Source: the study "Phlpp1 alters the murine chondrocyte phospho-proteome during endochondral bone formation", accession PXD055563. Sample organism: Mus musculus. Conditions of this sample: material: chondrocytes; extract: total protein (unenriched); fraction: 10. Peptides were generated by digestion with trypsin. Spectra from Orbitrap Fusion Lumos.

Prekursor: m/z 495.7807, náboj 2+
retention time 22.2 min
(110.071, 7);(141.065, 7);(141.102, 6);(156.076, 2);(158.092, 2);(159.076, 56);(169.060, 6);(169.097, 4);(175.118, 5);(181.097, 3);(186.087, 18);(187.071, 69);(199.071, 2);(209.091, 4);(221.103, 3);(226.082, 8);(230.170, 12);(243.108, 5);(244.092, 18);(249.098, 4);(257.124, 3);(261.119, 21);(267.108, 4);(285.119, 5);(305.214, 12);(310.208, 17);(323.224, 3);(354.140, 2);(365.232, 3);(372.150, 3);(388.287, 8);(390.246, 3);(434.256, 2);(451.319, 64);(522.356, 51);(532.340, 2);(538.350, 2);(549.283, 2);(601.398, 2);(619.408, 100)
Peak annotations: 451.32 y1, 522.36 y2, 619.41 y3, 187.07 b2, 244.09 b3, 372.15 b4, 601.40 y3-H2O, 169.06 b2-H2O, 226.08 b3-H2O, 354.14 b4-H2O, 159.08 a2, 141.10 int. PA-CO, 158.09 int. GQ-CO, 169.10 int. PA, 186.09 int. GQ, 257.12 int. AGQ, 305.21 whole tag
Peptide candidates:
  DAGQPAK[TMTpro] (0.98)
Molecular formula: C36[13C]7H72N10[15N]2O14
Precursor mass error: +0.2 ppm
Matched intensity: 77%
Cleavages seen: 5 of 6
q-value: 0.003
Observed mass: 989.547 Da
Order not shown by the fragments: D1-A2